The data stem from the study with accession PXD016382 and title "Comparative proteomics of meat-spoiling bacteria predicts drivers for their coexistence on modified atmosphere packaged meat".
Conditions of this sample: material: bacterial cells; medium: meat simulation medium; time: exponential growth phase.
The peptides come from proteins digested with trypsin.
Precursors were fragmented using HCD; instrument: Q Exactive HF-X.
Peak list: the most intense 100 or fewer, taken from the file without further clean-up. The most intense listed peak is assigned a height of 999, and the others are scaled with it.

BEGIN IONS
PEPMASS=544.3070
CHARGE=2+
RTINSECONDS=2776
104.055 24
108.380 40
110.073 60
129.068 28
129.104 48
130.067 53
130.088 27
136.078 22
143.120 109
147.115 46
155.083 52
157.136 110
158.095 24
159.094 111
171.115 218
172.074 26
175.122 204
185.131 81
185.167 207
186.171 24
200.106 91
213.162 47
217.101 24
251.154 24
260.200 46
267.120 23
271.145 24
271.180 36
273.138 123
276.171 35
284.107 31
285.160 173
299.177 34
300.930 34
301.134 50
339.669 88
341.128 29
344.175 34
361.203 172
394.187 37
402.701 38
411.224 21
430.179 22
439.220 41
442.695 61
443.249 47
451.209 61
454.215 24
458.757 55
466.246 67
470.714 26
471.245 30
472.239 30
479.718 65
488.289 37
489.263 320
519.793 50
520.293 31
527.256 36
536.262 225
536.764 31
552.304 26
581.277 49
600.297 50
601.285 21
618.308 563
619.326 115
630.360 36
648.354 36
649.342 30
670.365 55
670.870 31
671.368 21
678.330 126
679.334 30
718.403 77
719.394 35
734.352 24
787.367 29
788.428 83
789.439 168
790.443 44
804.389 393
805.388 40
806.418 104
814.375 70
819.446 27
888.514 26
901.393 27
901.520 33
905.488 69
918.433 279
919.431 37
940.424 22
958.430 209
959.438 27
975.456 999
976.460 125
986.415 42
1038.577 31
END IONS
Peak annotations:
  175.122 y1 +R
  488.289 y4 +ALE
  619.326 y5 +M
  718.403 y6 +V
  789.439 y7 +A
  888.514 y8 +V
  129.068 b2 +AG
  200.106 b3 +A
  299.177 b4 +V
  158.095 y1-NH3
  271.180 a4
  104.055 M immonium
  790.443 y7 isotope
Best hit: AGAVAVMALER (confidence 90%)
Mods: none; Molecular formula: C46H82N14O14S; Precursor error: +12.8 ppm; Share of listed intensity explained: 11%; Backbone bonds with an ion: 7 of 10; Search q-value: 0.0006; Order not fixed by the main ion series: A1-G2, A8-E10
Probably co-isolated: IGNWEQWR (2+, m/z 544.78): b2 171.115, b3 285.160, y2 361.203, b4 471.245, y3 489.263, y4 618.308, y5 804.389, y6 918.433, y7 975.456